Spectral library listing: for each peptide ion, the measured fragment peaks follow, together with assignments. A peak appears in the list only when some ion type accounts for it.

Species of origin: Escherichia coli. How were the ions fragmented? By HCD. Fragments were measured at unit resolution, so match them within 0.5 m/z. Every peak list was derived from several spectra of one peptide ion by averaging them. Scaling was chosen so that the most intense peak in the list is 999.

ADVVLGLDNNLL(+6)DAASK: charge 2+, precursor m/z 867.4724
    m/z 286.16 intensité 749 b3
    m/z 357.20 intensité 213 a4
    m/z 385.27 intensité 417 b4
    m/z 610.36 intensité 235 y6
    m/z 723.45 intensité 383 y7
    m/z 724.62 intensité 173 y7 isotope
    m/z 837.47 intensité 133 y8
    m/z 951.59 intensité 180 y9
    m/z 1066.51 intensité 344 y10
    m/z 1067.61 intensité 222 y10 isotope
    m/z 1179.65 intensité 169 y11
    m/z 1236.68 intensité 999 y12
    m/z 1237.67 intensité 512 y12 isotope
    m/z 1349.77 intensité 448 y13
    m/z 1350.69 intensité 147 y13 isotope
Confidence in the match: 99%